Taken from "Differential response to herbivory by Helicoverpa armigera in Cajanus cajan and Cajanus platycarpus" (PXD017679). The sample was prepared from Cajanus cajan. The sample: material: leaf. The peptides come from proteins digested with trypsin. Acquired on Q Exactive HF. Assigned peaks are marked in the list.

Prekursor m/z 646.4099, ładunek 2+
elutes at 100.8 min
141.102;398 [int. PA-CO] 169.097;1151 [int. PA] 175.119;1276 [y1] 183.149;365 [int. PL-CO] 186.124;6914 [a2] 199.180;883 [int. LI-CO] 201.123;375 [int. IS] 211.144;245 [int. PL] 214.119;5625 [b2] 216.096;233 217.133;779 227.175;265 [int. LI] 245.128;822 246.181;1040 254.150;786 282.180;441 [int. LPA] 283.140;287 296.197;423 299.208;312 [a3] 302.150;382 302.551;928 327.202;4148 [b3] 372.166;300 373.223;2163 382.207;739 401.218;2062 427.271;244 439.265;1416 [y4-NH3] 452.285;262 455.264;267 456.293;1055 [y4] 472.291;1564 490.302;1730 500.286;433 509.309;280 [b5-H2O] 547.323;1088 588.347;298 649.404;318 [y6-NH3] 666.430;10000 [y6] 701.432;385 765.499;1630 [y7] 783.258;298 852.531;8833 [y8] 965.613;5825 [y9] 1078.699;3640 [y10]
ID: NVLISVPLPALR
Conf.: secure, 99%
Chemical formula: C60H106N16O15; Precursor error: +2.2 ppm; Share of listed intensity explained: 76%; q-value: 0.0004; Source protein: Coatomer subunit delta (KK1_008329, A0A151TPY4); Residues: 435-446; Species: Cajanus cajan